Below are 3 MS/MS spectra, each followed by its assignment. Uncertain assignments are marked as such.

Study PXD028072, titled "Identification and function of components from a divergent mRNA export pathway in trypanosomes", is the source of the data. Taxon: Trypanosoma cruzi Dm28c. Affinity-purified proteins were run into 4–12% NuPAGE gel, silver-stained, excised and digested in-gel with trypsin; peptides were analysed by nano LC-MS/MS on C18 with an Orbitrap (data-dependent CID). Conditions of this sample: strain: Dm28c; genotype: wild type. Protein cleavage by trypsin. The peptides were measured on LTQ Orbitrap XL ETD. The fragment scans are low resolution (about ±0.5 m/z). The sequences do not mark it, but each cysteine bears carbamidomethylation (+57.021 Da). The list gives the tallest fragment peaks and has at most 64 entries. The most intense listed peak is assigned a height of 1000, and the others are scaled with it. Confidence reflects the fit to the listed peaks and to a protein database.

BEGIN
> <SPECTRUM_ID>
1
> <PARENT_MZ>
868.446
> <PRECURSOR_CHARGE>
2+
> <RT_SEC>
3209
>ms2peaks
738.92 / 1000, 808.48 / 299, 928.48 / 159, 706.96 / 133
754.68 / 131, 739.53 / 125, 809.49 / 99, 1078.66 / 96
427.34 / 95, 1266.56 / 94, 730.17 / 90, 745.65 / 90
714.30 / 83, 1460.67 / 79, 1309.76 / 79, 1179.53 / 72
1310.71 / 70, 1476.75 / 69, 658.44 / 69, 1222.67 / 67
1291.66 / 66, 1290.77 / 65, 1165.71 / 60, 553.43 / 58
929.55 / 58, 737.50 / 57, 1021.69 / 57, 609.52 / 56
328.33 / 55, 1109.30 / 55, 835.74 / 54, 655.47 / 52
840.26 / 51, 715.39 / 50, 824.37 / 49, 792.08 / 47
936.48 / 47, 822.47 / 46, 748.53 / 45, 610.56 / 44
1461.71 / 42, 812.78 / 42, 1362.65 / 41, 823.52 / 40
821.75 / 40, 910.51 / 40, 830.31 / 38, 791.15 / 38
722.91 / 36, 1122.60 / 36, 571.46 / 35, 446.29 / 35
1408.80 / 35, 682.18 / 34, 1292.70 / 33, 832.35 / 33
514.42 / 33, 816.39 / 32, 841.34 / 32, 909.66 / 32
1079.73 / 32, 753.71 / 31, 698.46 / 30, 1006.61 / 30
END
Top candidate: [+27.9949]-TVVVSGSGNVAQYAVEK (high, 90%)
Taxon: Trypanosoma cruzi
What each peak is:
446.29 → y4
609.52 → y5 +Y
737.50 → y6 +Q
808.48 → y7 +A
1021.69 → y9 +NV
1078.66 → y10 +G
1165.71 → y11 +S
1222.67 → y12 +G
1309.76 → y13 +S
655.47 → y13^2+
1408.80 → y14 +V
754.68 → y15^2+ +V
328.33 → b3 +[+27.9949]-TVV
427.34 → b4 +V
514.42 → b5 +S
571.46 → b6 +G
658.44 → b7 +S
928.48 → b10 +GNV
1290.77 → b13 +AQY
1291.66 → y13-18
745.65 → y15-18^2+
553.43 → b6-18
910.51 → b10-18
809.49 → y7 M+1
929.55 → b10 M+1
1079.73 → y10 M+1
1310.71 → y13 M+1

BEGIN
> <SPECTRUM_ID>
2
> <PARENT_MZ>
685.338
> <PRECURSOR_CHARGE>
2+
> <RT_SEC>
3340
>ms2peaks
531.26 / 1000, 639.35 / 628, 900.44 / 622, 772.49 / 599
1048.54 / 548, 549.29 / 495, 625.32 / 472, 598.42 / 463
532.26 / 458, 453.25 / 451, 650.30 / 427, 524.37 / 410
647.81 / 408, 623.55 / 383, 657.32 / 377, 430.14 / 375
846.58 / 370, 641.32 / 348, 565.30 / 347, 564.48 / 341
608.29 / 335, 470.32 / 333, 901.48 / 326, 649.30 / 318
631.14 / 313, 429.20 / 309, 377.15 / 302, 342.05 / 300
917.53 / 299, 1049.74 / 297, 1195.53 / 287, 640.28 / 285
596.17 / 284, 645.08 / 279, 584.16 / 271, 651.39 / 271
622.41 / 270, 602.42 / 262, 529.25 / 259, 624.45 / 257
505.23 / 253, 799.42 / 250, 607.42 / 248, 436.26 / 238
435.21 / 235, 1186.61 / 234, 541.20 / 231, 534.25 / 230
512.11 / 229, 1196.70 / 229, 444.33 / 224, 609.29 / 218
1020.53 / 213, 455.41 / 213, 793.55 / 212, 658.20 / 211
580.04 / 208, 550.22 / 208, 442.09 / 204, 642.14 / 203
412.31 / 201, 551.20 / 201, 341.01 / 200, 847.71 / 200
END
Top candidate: [+27.9949]-RVGEQFTAMFR (moderate, 70%) or another sequence or form (very low, 30%)
What each peak is:
524.37 → y4
625.32 → y5 +T
772.49 → y6 +F
900.44 → y7 +Q
470.32 → b4
598.42 → b5 +Q
846.58 → b7 +FT
917.53 → b8 +A
1048.54 → b9 +M
1195.53 → b10 +F
435.21 → y3-18
436.26 → y3-17
607.42 → y5-18
1020.53 → a9
453.25 → y3 or b4-17
847.71 → b7 M+1
901.48 → y7 M+1
1049.74 → b9 M+1
1196.70 → b10 M+1

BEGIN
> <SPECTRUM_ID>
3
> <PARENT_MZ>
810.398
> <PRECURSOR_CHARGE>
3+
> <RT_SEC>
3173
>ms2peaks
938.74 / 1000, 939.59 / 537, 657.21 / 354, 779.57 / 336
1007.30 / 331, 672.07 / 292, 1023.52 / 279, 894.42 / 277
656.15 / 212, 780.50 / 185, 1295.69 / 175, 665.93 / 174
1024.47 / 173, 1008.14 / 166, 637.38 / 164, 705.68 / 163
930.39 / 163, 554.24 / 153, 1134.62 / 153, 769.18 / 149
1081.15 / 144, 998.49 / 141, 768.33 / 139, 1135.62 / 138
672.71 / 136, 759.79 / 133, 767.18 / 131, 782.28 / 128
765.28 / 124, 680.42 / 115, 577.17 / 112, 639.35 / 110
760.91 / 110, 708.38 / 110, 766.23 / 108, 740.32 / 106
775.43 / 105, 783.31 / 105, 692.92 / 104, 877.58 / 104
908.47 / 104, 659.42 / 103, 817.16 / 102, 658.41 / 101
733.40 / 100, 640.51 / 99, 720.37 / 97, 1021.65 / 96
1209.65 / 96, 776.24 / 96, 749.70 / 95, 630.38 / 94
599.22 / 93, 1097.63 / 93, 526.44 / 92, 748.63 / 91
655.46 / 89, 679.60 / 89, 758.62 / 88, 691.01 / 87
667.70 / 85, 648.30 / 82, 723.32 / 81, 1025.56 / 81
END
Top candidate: [+27.9949]-QLFHPEQLISGKEDAANNYAR (high, 85%) or another sequence or form (very low, 15%)
What each peak is:
637.38 → y5
708.38 → y6 +A
779.57 → y7 +A
894.42 → y8 +D
1023.52 → y9 +E
1295.69 → y12 +SGK
648.30 → y12^2+
938.74 → y17^2+
1007.30 → y18^2+ +H
554.24 → b4
908.47 → b7 +PEQ
1021.65 → b8 +L
1134.62 → b9 +I
1024.47 → y9 M+1
1135.62 → b9 M+1